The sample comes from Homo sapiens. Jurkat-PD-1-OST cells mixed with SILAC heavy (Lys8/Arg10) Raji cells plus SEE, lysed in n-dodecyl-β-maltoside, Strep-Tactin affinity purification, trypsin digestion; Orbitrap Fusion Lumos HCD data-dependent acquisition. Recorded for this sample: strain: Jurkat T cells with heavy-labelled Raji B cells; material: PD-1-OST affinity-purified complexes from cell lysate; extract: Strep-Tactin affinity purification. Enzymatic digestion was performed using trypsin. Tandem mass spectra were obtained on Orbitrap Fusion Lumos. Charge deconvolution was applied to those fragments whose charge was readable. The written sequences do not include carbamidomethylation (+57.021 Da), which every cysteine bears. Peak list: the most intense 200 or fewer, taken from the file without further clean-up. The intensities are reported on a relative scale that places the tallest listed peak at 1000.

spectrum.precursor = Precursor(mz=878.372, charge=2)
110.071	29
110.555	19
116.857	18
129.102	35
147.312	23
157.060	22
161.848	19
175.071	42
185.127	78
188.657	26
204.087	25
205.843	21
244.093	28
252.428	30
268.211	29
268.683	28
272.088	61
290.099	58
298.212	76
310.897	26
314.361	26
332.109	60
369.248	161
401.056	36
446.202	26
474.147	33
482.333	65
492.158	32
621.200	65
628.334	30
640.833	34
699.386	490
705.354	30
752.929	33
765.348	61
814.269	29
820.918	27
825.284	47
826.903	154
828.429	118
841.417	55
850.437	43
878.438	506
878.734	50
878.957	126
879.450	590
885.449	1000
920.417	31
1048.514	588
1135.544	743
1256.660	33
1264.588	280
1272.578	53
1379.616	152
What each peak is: 185.127: y1 | 298.212: y2 | 369.248: y3 | 482.333: y4 | 699.386: y6 | 828.429: y7 | 885.449: y8 | 1048.514: y9 | 1135.544: y10 | 1264.588: y11 | 1379.616: y12 | 175.071: b2 | 290.099: b3 | 492.158: b5 | 621.200: b6 | 157.060: b2-H2O | 272.088: b3-H2O | 474.147: b5-H2O | 244.093: internal GEG | 332.109: internal SDE
Top hit: SSDSDESYGEGCIALR[+10.0083] - almost certain, 99%
Modifications: a heavy SILAC label on R16 | Elemental formula: C63[13C]6H108N16[15N]4O31S | Theoretical neutral mass: 1754.7293 Da | Share of listed intensity explained: 64% | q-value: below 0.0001 | Source protein: Phosphatidylinositol 3,4,5-trisphosphate 5-phosphatase 1 (INPP5D, Q92835) | Protein's organism: Homo sapiens | Measured neutral mass: 1754.729 Da | Order not fixed by the main ion series: G11-C12